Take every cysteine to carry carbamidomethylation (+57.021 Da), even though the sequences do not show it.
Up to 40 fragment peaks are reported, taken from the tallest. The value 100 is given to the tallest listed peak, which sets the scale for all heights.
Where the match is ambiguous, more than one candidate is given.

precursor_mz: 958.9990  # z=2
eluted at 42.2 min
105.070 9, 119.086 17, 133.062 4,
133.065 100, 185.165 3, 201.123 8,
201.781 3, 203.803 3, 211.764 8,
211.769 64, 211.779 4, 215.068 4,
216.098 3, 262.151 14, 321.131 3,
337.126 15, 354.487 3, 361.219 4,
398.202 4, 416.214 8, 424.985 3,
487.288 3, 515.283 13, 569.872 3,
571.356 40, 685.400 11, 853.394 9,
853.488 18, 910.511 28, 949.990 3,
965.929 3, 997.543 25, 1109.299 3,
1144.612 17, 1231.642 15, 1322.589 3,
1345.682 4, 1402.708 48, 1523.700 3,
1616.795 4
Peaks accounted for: 201.123 -> b2, 216.098 -> internal TN, 262.151 -> y2, 361.219 -> y3, 398.202 -> b4-H2O, 416.214 -> b4, 487.288 -> a5, 515.283 -> b5, 571.356 -> y5, 685.400 -> y6, 853.488 -> y8, 910.511 -> y9, 949.990 -> precursor-H2O 2+, 997.543 -> y10, 1144.612 -> y11, 1231.642 -> y12, 1345.682 -> y13, 1402.708 -> y14
Best match: SLTNVGNSFSGPANPLVSR
Match probability: 0.99
Chemical formula: C82H133N25O28; Monoisotopic mass: 1915.9752 Da; Error: +4.3 ppm; Share of listed intensity explained: 50%; Bond coverage: 13 of 18; From protein: Zinc finger MYM-type protein 2 (ZMYM2, Q9UBW7); Location: 27-45; Species: Homo sapiens; Precursor neutral mass: 1915.983 Da; Residues the ladder does not order: S1-L2, T3-N4, P12-A13, P15-L16, S18-R19

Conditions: Source organism: Homo sapiens. The technique used to fragment the peptides was HCD.